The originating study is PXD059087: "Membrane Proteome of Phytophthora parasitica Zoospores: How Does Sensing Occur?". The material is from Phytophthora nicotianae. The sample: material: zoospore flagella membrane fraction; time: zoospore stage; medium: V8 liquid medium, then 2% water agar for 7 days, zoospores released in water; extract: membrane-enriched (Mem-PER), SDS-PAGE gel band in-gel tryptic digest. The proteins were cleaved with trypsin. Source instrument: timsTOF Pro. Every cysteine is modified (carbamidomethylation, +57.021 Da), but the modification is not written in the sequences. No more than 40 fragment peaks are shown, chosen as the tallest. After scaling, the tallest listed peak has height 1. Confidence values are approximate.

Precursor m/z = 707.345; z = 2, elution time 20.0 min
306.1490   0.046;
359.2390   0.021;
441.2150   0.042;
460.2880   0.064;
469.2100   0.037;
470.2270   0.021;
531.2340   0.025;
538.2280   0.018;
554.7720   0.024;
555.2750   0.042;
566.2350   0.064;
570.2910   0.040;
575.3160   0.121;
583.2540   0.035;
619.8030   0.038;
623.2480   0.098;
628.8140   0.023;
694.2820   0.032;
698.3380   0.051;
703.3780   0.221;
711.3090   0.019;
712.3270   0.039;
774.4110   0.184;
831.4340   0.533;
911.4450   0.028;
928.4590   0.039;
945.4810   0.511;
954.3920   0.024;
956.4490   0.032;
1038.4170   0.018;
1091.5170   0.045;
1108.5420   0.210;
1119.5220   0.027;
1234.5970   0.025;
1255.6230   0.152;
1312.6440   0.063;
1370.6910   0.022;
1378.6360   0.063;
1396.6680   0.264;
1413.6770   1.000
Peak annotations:
  1413.68 precursor
  831.43 y8
  945.48 y9
  703.38 y6
  1108.54 y10
  774.41 y7
  1255.62 y11
  575.32 y5
  623.25 b6-NH3
  460.29 y4
  566.24 b5-NH3
  1312.64 y12
  698.34 precursor-H2O++
  306.15 b3
  1091.52 y10-NH3
  441.22 a4
  928.46 y9-NH3
  619.80 y11-NH3++
  469.21 b4
  583.25 b5
  694.28 b7-NH3
  554.77 y10++
  954.39 b9
  359.24 y3
  711.31 b7
  1038.42 b10-NH3
Possible sequences:
- TGFYNGAQDTLAR [99%]
Mods: none
Molecular formula: C61H92N18O21
Monoisotopic mass: 1412.6684 Da
Share of listed intensity explained: 85%
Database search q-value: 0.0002
Precursor neutral mass: 1412.675 Da